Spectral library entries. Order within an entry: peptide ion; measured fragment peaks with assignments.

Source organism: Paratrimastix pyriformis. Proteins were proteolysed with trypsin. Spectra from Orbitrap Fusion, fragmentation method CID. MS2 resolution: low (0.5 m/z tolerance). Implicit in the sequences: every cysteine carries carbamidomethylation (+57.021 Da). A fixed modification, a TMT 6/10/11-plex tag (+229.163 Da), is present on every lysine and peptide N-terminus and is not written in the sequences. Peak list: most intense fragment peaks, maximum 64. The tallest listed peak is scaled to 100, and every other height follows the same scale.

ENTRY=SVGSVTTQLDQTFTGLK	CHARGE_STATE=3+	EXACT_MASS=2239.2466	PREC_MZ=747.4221
#mass/charge,Height,ion
376.3,87.0,y1
377.3,16.9,y1 isotope
489.4,33.7,y2
490.4,7.0,y2 isotope
546.4,57.0,y3
547.3,18.4,y3 isotope
552.0,20.3,b9^2+
559.3,5.7,
560.4,10.6,b4
602.0,5.4,
615.7,6.4,
619.2,5.1,
647.5,53.9,y4
648.5,12.3,y4 isotope
659.3,20.4,b5
660.3,5.1,b5 isotope
665.3,10.2,
673.2,5.6,
674.0,6.5,
688.2,5.9,
706.1,8.9,
708.3,5.7,
709.6,5.1,
714.7,20.8,
715.4,34.7,
724.2,85.2,b12^2+
726.8,23.3,
729.8,12.7,
730.8,6.8,
735.8,63.4,
737.0,5.7,
738.9,10.8,
760.4,8.1,b6
762.4,8.3,
788.8,92.3,b13-18^2+
794.5,26.7,y5
795.6,14.2,y5 isotope
797.7,15.6,b13^2+
812.0,11.2,
826.0,5.8,
838.8,11.4,
839.5,13.8,
848.3,64.1,b14^2+
858.9,7.9,
865.6,7.0,
867.3,28.9,
868.1,74.9,
869.2,6.2,
876.6,15.8,b15^2+
877.4,8.0,
895.5,8.2,y6
896.5,7.6,
919.5,5.7,
924.2,13.5,b16-18^2+
925.1,7.6,
933.3,100.0,b16^2+
934.5,5.9,
936.6,6.1,
989.6,11.4,b8
990.7,6.6,b8 isotope
1102.6,10.5,b9
1103.6,5.7,b9 isotope
1217.7,6.6,b10
1346.8,5.1,
ID confidence: 99%